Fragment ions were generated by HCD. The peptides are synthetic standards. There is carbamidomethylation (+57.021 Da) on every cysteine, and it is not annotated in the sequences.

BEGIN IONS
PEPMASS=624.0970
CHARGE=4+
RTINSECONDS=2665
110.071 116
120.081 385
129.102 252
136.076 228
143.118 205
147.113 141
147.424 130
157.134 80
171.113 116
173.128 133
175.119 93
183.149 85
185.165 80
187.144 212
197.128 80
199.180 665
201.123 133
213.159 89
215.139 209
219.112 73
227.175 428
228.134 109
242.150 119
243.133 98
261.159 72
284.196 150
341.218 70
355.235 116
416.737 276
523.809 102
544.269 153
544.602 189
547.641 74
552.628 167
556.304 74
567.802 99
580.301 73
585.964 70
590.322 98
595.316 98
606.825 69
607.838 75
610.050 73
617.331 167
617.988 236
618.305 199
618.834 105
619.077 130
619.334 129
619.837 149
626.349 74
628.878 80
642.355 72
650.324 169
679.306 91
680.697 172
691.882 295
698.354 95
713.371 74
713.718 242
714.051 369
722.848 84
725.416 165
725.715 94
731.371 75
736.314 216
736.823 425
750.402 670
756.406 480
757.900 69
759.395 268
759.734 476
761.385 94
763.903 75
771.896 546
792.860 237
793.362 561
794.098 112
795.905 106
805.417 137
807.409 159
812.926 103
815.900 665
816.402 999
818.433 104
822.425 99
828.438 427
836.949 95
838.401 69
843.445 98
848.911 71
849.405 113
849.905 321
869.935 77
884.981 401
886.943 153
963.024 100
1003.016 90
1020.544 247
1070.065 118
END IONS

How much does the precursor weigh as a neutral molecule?
It is 2492.359 Da, since (m/z − 1.00728) × 4 gives that value.

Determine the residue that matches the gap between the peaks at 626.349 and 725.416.
Between the peaks lies a gap of 99.067, matching valine (V), for which the residue mass is 99.068.

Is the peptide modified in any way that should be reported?
The answer is no.

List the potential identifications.
LLQVDGVILCGLTHKQAVQCLK
Posterior probability: 0.99

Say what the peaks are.
199.180 → a2+
771.896 → y13++
756.406 → y20+++
227.175 → b2+
828.438 → y14++
884.981 → y15++
714.051 → y19+++ M+1
691.882 → y12++
129.102 → y1-H2O+
1020.544 → y18++
713.718 → y19+++
680.697 → y18+++
552.628 → y14+++
725.416 → b7+
619.837 → parent-NH3++++
147.113 → y1+
1070.065 → y19++
110.071 → immonium H
355.235 → b3+
794.098 → y21+++
963.024 → y17++
590.322 → y15+++
626.349 → b6+
556.304 → y9++
642.355 → y17+++
341.218 → internal-LQV
606.825 → y10++

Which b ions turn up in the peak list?
b2, b3, b6 and b7.

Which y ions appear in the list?
y1, y9, y10, y12, y13, y14, y15, y17, y18, y19, y20 and y21.